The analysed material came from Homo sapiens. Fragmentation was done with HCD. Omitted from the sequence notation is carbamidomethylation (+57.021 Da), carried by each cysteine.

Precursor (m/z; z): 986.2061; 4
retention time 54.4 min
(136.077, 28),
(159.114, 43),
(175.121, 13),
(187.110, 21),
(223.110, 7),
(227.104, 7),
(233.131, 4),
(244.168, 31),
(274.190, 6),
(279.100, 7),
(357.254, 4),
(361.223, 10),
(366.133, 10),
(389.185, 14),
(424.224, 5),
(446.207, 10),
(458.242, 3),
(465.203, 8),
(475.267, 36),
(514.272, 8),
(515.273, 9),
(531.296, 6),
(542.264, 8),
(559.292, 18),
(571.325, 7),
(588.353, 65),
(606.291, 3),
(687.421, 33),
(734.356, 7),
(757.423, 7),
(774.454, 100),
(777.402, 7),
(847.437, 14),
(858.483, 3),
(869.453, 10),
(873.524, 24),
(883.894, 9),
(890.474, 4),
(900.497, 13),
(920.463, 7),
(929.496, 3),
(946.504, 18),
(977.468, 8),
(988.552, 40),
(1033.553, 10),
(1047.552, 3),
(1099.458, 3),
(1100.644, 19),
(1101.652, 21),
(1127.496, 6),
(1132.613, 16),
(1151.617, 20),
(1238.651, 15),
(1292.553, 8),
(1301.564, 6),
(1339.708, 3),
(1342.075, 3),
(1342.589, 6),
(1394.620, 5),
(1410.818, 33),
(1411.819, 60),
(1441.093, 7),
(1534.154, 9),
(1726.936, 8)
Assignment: GKSVPEIHEQLVTYDEEGGGEMDTTSYDVSVLNSVR selected as M+1
Estimated confidence: leaning, 65%
Other candidates: GKSVPEIHEQ[Deamidated]LVTYDEEGGGEMDTTSYDVSVLNSVR (doubtful, 25%)
Taxon: Homo sapiens
Identified fragments, taking the likeliest candidate:
- imm. Y, 136.077
- internal SV-CO, 159.114
- y(1), 175.121
- internal SV, 187.110
- internal PE, 227.104
- y(2), 274.190
- internal YD, 279.100
- y(3), 361.223
- internal SYD, 366.133
- y(4)-NH3, 458.242
- internal SYDV, 465.203
- y(4), 475.267
- y(5)-NH3, 571.325
- y(5), 588.353
- internal PEIHE, 606.291
- y(6), 687.421
- internal PEIHEQ, 734.356
- y(7)-NH3, 757.423
- y(7), 774.454
- y(8), 873.524
- y(9), 988.552
- y(10), 1151.617
- y(11), 1238.651
- y(12), 1339.708